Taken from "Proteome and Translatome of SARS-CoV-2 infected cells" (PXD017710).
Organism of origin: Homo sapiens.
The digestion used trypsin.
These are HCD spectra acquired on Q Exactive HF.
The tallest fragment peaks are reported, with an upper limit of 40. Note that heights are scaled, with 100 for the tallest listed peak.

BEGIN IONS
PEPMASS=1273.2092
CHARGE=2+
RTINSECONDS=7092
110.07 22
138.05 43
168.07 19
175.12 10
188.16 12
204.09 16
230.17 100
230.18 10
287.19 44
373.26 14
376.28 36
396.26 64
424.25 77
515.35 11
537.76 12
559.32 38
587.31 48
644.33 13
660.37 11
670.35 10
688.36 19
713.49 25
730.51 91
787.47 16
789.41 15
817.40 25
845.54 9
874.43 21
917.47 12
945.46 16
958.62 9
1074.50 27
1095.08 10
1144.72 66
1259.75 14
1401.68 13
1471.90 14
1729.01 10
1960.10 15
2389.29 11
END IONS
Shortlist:
* [TMT6plex]-GHYTEGAELVDSVLDVVRK[TMT6plex] (99%)
Formula: C107[13C]8H187N27[15N]2O35; Precursor mass error: +3.3 ppm; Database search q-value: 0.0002
Fragment annotation: y1 376.28 | y4 730.51 | y5 845.54 | y6 958.62 | y8 1144.72 | y9 1259.75 | y11 1471.90 | y14 1729.01 | b1 287.19 | b2 424.25 | b3 587.31 | b4 688.36 | b5 817.40 | b6 874.43 | b7 945.46 | b8 1074.50 | b11 1401.68 | y2-NH3 515.35 | y4-NH3 713.49 | b4-H2O 670.35 | a2 396.26 | a3 559.32 | a4 660.37 | a5 789.41 | a7 917.47 | immonium H 110.07 | whole tag 230.17